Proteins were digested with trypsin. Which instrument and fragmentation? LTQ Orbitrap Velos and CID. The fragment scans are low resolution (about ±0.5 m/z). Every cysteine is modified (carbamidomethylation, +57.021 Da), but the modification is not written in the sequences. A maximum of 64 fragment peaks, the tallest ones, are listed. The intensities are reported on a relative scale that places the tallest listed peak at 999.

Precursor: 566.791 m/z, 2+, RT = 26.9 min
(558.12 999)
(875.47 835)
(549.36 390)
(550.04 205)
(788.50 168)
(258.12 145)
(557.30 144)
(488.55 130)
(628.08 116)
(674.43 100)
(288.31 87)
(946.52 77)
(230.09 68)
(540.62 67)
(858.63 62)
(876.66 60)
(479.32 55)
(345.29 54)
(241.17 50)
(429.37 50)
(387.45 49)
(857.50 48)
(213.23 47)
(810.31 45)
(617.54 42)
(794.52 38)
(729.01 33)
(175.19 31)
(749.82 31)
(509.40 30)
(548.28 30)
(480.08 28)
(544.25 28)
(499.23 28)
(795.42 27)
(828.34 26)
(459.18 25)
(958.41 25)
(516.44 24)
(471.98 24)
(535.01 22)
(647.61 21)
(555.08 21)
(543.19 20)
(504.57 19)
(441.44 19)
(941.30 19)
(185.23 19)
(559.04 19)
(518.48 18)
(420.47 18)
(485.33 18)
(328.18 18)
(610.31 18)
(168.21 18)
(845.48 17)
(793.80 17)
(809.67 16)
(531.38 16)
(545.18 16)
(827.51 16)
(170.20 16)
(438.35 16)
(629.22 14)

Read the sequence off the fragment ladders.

The uncharged mass of the precursor at m/z 566.791 (2+) is 1131.567 Da.

y ions, from the C-terminus, starting at water plus a proton (19.018):
y1 175.19: +156.17 = R
y2 288.31: +113.12 = L/I
y3 387.45: +99.14 = V
y4 488.55: +101.10 = T
y5 617.54: +128.99 = E
y6 674.43: +56.89 = G
y7 788.50: +114.07 = N
y8 875.47: +86.97 = S
y9 946.52: +71.05 = A
Beyond the last y ion, up to the whole peptide (MH+): 186.05 = W

b series, N-terminal residue first, counted from a proton (1.007):
b2 258.12: +257.11 = tentatively A + W, or C(+57.02) + P, or E + K/Q, or R + T, order unknown
b3 345.29: +87.17 = S
b4 459.18: +113.89 = N
b5 516.44: +57.26 = G
b(n) 958.41: +441.97 = unidentified residues
From the last b ion to the whole peptide (MH+ - H2O): 156.15 = R

The peptide matched here is WASNGETVLR; its mass is calculated as 1131.567 Da. The ladders do not distinguish L from I.

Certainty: 0.99
Matched peaks:
- 175.19: y(1)
- 230.09: a(2)
- 258.12: b(2)
- 288.31: y(2)
- 345.29: b(3)
- 387.45: y(3)
- 459.18: b(4)
- 488.55: y(4)
- 499.23: b(5)-NH3
- 516.44: b(5)
- 558.12: p-H2O(2+)
- 617.54: y(5)
- 674.43: y(6)
- 788.50: y(7)
- 828.34: b(8)-NH3
- 857.50: y(8)-H2O
- 858.63: y(8)-NH3
- 875.47: y(8)
- 876.66: y(8)+i
- 946.52: y(9)
- 958.41: b(9)